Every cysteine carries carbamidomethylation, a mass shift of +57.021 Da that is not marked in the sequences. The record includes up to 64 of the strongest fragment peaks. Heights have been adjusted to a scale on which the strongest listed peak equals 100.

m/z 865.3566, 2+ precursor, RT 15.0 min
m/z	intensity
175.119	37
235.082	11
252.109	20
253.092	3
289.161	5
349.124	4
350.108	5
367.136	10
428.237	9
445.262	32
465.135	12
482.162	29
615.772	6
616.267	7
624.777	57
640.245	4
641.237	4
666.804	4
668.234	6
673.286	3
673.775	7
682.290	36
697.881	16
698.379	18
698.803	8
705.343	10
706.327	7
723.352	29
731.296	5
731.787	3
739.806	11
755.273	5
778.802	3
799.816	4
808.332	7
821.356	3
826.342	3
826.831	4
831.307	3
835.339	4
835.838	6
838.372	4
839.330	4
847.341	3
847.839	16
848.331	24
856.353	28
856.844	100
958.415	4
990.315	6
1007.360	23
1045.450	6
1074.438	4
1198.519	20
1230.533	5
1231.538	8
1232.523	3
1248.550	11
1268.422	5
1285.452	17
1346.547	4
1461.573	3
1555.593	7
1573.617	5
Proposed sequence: NHDDWSHDYDNRR, 0.99
Mods: none | Calculated monoisotopic mass: 1728.6989 Da | Error: -0.2 ppm | Source protein: RNA-binding protein 7 (RBM7, Q9Y580) | Protein positions: 241-253
Peak annotations: 175.12 (y1); 445.26 (y3); 723.35 (y5); 838.37 (y6); 1248.55 (y9); 624.78 (y9(2+)); 682.29 (y10(2+)); 739.81 (y11(2+)); 808.33 (y12(2+)); 252.11 (b2); 367.14 (b3); 482.16 (b4); 668.23 (b5); 755.27 (b6); 1007.36 (b8); 1285.45 (b10); 1555.59 (b12); 428.24 (y3-NH3); 705.34 (y5-H2O); 706.33 (y5-NH3); 821.36 (y6-NH3); 958.42 (y7-NH3); 1045.45 (y8-NH3); 1230.53 (y9-H2O); 615.77 (y9-H2O(2+)); 616.27 (y9-NH3(2+)); 1346.55 (y10-NH3); 673.29 (y10-H2O(2+)); 673.78 (y10-NH3(2+)); 1461.57 (y11-NH3); 731.30 (y11-NH3(2+)); 799.82 (y12-NH3(2+)); 235.08 (b2-NH3); 349.12 (b3-H2O); 350.11 (b3-NH3); 465.14 (b4-NH3); 1268.42 (b10-NH3); 640.25 (a5); 856.35 (p-H2O(2+)); 856.84 (p-NH3(2+)); 253.09 (int(HD))

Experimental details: Organism(s): Homo sapiens. Sample conditions: strain: LoVo. The peptides result from digestion with trypsin. Fragmentation = HCD.